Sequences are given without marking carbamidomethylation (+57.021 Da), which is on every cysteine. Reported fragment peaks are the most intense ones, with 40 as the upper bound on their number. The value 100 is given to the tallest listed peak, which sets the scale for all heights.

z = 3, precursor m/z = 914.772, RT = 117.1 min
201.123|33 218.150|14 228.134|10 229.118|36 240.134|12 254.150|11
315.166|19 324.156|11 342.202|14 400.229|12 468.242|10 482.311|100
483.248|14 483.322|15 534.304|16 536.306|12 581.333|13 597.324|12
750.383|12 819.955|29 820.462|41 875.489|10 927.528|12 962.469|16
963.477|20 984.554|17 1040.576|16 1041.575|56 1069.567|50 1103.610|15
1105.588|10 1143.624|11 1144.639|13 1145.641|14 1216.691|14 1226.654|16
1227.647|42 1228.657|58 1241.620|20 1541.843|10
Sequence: SVQAACDWLFSHVGDPFLDDPLPR (prob. 60%); other (prob. 40%)
Precursor neutral mass: 2741.294 Da
Fragment assignments:
201.123|33(n/a) 218.150|14(n/a) 228.134|10(n/a) 229.118|36(n/a) 240.134|12(n/a) 254.150|11(n/a)
315.166|19(b(3)) 324.156|11(n/a) 342.202|14(n/a) 400.229|12(n/a) 468.242|10(n/a) 482.311|100(y(4))
483.248|14(n/a) 483.322|15(n/a) 534.304|16(n/a) 536.306|12(n/a) 581.333|13(n/a) 597.324|12(y(5))
750.383|12(n/a) 819.955|29(n/a) 820.462|41(n/a) 875.489|10(n/a) 927.528|12(n/a) 962.469|16(n/a)
963.477|20(n/a) 984.554|17(n/a) 1040.576|16(n/a) 1041.575|56(n/a) 1069.567|50(y(9)) 1103.610|15(n/a)
1105.588|10(n/a) 1143.624|11(n/a) 1144.639|13(n/a) 1145.641|14(n/a) 1216.691|14(n/a) 1226.654|16(n/a)
1227.647|42(n/a) 1228.657|58(n/a) 1241.620|20(y(11)) 1541.843|10(n/a)

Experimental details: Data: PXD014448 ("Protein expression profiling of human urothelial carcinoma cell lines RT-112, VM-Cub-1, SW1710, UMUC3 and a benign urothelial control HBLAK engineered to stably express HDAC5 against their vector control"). Taxon: Homo sapiens. Cells lysed in urea/thiourea/CHAPS buffer, proteins stacked in acrylamide gel, in-gel trypsin digestion; label-free LC-MS on Ultimate 3000 RSLC with 2 h gradient and Q Exactive Plus, data-dependent top10; MaxQuant LFQ. Conditions of this sample: strain: UM-UC-3; material: cultured cells; genotype: HDAC5 overexpression (lentiviral); health: urothelial carcinoma; medium: DMEM GlutaMAX with 10% fetal calf serum. The digesting enzyme was trypsin. Dissociation method: HCD.